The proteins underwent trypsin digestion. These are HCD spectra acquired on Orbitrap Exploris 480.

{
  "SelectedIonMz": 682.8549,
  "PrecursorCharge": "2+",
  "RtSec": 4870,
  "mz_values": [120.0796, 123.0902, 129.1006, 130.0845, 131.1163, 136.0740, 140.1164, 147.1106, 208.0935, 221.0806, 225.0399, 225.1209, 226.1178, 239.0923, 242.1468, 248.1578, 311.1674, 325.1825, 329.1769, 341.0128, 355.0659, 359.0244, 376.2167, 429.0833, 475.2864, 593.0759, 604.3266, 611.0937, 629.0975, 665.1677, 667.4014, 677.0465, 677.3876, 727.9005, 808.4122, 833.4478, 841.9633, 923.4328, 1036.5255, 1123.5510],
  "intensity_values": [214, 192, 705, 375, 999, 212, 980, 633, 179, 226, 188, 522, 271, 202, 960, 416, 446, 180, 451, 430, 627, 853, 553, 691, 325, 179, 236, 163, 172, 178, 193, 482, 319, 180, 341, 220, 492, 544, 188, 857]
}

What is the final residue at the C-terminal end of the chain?
That is lysine (K).

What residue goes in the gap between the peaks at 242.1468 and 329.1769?
Gap 87.0301: serine (S), residue mass 87.0320.

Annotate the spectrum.
120.0796: imm(F); 129.1006: y(1)-18; 130.0845: y(1)-17; 147.1106: y(1); 225.1209: b(2)-17; 242.1468: b(2); 311.1674: b(3)-18; 329.1769: b(3); 376.2167: y(3); 475.2864: y(4); 604.3266: y(5); 808.4122: y(7); 923.4328: y(8); 1036.5255: y(9); 1123.5510: y(10)

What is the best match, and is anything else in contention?
LQSIDGFEVTQK, probability 99%

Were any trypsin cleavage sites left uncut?
Missed cleavages: none.

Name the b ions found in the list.
b2 and b3.

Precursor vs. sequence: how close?
By calculation the m/z is 682.8564, which means an error of -2.3 ppm.